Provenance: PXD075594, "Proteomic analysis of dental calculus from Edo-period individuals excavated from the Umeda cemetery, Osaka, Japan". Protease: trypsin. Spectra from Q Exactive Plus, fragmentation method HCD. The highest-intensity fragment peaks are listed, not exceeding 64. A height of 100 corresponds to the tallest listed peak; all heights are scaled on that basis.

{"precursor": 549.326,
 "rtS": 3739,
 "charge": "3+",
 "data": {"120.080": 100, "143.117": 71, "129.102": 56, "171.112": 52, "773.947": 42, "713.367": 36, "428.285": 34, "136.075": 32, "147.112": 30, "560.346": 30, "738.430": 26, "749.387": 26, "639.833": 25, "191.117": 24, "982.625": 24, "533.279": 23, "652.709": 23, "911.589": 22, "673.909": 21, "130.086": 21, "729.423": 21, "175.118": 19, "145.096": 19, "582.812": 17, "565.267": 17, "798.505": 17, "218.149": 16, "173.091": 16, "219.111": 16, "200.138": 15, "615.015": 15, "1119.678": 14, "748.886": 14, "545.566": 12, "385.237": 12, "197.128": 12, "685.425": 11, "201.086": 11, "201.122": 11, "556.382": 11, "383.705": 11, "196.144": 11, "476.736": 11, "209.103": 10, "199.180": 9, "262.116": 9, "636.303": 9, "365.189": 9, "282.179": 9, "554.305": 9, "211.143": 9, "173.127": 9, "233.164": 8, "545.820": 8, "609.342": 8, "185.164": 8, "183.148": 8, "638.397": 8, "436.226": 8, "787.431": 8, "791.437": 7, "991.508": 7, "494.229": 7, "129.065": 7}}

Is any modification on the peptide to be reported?
None to report.

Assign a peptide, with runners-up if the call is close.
{"VAEAGVHALIEKPLAK": "99%"}

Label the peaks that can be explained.
- a2, 143.117
- y1-H2O, 129.102
- b2, 171.112
- y15++, 773.947
- y4, 428.285
- y1, 147.112
- y10++, 560.346
- y14++, 738.430
- y9, 982.625
- y8, 911.589
- y13++, 673.909
- y1-NH3, 130.086
- y14-H2O++, 729.423
- y7, 798.505
- y2, 218.149
- y2-H2O, 200.138
- y10, 1119.678
- y6, 685.425
- y2-NH3, 201.122
- y5, 556.382
- internal AGVH, 365.189
- internal PLA, 282.179
- y12++, 638.397

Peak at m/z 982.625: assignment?
m/z 982.625, ion y9, the last 9 residues (ALIEKPLAK), charge 1+.

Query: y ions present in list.
y1, y2, y4, y5, y6, y7, y8, y9, y10, y12, y13, y14 and y15.

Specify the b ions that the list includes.
b2.